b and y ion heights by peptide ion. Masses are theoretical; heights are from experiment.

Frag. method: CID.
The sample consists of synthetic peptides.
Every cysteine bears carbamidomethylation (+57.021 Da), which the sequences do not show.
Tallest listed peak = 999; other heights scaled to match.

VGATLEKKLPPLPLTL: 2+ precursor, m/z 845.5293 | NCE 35
414.253 20 b8^2, 442.266 30 b5,
443.286 170 y4, 519.321 10 b10^2,
556.370 30 y5, 560.379 10 y10^2,
567.848 20 b11^2, 571.309 50 b6,
624.390 50 b12^2, 624.900 10 y11^2,
653.423 60 y6, 672.916 50 b13^2,
681.442 20 y12^2, 699.404 80 b7,
729.458 260 b14^2, 731.966 80 y13^2,
750.476 999 y7, 767.484 50 y14^2,
779.982 200 b15^2, 795.995 60 y15^2,
827.499 250 b8, 863.560 80 y8,
940.583 719 b9, 991.655 160 y9,
1037.635 50 b10, 1119.750 180 y10,
1134.688 10 b11, 1247.772 320 b12,
1248.793 330 y11, 1361.877 30 y12

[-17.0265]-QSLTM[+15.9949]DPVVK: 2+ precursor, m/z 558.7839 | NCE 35
246.181 130 y2, 312.155 90 b3,
345.250 40 y3, 403.210 529 y7^2,
413.203 280 b4, 442.302 999 y4,
459.752 240 y8^2, 503.268 50 y9^2,
675.265 310 b6, 704.365 360 y6,
772.318 30 b7, 805.412 150 y7,
871.387 240 b8, 970.455 879 b9

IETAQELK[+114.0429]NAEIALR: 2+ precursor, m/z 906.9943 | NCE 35
288.203 50 y2, 344.182 20 b3,
359.240 280 y3, 415.219 10 b4,
472.324 240 y4, 514.796 20 y8^2,
543.277 50 b5, 571.338 10 y9^2,
601.367 190 y5, 635.859 30 y10^2,
671.336 10 b11^2, 672.320 260 b6,
699.889 50 y11^2, 727.878 10 b12^2,
735.407 90 y12^2, 763.396 10 b13^2,
785.404 80 b7, 786.447 999 y7,
850.452 569 y14^2, 1027.542 160 b8,
1028.585 519 y8, 1141.669 350 y9,
1212.622 90 b10, 1270.711 270 y10,
1341.664 80 b11, 1398.770 90 y11,
1454.749 170 b12, 1469.807 20 y12,
1525.786 50 b13, 1570.855 20 y13,
1638.870 90 b14

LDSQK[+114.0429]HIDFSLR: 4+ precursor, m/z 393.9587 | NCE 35
175.119 20 y1, 188.121 10 y3^2,
229.118 80 b2, 261.655 20 y4^2,
288.203 160 y2, 351.177 40 b8^3,
375.235 240 y3, 377.209 10 y8^3,
412.206 30 b6^2, 419.895 70 y9^3,
429.211 30 b10^3, 444.209 10 b4,
448.905 609 y10^3, 468.749 40 b7^2,
487.248 999 y11^3, 522.303 40 y4,
526.262 40 b8^2, 565.309 20 y8^2,
599.796 50 b9^2, 637.330 20 y5,
643.312 20 b10^2

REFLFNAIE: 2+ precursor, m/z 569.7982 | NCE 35
261.145 90 y2, 332.182 30 y3,
439.730 400 b7^2, 446.225 70 y4,
496.272 999 b8^2, 546.303 110 b4,
593.293 30 y5, 693.372 70 b5,
807.415 40 b6, 878.452 380 b7,
991.536 320 b8